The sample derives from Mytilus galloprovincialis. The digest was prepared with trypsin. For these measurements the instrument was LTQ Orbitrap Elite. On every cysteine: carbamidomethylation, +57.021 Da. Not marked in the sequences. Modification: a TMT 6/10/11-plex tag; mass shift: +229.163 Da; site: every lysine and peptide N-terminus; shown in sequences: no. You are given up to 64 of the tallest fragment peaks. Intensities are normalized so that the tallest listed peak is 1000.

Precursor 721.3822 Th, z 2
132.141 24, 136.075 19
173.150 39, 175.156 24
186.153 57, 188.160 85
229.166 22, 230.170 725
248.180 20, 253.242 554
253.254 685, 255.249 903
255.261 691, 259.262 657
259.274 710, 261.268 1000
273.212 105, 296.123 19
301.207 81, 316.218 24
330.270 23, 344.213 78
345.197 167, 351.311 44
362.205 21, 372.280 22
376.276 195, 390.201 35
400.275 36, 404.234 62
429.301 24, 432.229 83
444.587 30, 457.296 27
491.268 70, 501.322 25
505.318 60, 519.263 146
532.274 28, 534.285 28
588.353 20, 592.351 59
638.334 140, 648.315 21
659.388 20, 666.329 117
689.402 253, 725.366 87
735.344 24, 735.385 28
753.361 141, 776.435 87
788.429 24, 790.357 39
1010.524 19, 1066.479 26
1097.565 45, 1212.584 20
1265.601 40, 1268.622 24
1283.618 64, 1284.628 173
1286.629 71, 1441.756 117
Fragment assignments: 376.28 -> y1; 505.32 -> y2; 592.35 -> y3; 689.40 -> y4; 776.44 -> y5; 1097.57 -> y8; 345.20 -> b1; 432.23 -> b2; 519.26 -> b3; 666.33 -> b4; 753.36 -> b5; 1066.48 -> b8; 648.32 -> b4-H2O; 735.34 -> b5-H2O; 404.23 -> a2; 491.27 -> a3; 638.33 -> a4; 725.37 -> a5; 1441.76 -> prec; 230.17 -> tag ion
Peptide: DSSFSPSEK
Match confidence: 99%
Chemical formula: C57[13C]8H102N12[15N]2O22
Monoisotopic mass: 1440.7502 Da
Matched intensity: 28%
Protein match: Thioredoxin domain-containing protein (MGAL_10B068796, A0A8B6HM16)
Protein positions: 211-219
Organism: Mytilus galloprovincialis